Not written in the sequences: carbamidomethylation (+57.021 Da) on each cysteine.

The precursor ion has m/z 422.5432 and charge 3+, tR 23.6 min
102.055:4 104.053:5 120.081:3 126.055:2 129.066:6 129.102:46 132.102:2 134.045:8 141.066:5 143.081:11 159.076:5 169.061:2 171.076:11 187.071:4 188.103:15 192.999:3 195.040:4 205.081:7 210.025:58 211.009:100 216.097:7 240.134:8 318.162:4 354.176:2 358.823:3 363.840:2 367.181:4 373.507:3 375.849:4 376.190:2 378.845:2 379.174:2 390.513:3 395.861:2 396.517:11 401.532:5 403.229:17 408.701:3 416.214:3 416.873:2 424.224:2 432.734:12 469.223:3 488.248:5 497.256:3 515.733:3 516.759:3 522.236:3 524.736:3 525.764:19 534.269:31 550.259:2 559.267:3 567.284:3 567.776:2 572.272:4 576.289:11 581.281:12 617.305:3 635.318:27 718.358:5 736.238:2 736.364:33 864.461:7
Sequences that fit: {"NTGEKTTMRDL": "very high, 99%"}
Mass error: -0.3 ppm | Share of listed intensity explained: 38% | Bond coverage: 9 of 10 | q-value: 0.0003 | Source protein: Syntaxin-binding protein 1 (STXBP1, P61764) | Measured neutral mass: 1264.608 Da
Ions assigned: {"imm E": 102.055, "imm M": 104.053, "y1": 132.102, "a2": 188.103, "b2": 216.097, "y5²⁺": 318.162, "y3": 403.229, "internal TGEK": 416.214, "y7-NH3²⁺": 424.224, "y7²⁺": 432.734, "y8-H2O²⁺": 488.248, "y8²⁺": 497.256, "y9-H2O²⁺": 516.759, "y9²⁺": 525.764, "y4": 534.269, "y10-H2O²⁺": 567.284, "y10-NH3²⁺": 567.776, "y10²⁺": 576.289, "y5-H2O": 617.305, "y5": 635.318, "y6-H2O": 718.358, "y6": 736.364, "y7": 864.461}

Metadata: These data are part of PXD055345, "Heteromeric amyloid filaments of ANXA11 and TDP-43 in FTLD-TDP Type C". Source species: Homo sapiens. Sample conditions: material: prefrontal cortex, sarkosyl-insoluble filament extract; clinical group: FTLD-TDP type C; extract: sarkosyl-insoluble, chymotrypsin digest; fraction: 1. Proteins were cut into peptides with chymotrypsin. Mass spectrometer: Q Exactive Plus. Fragmentation method: HCD.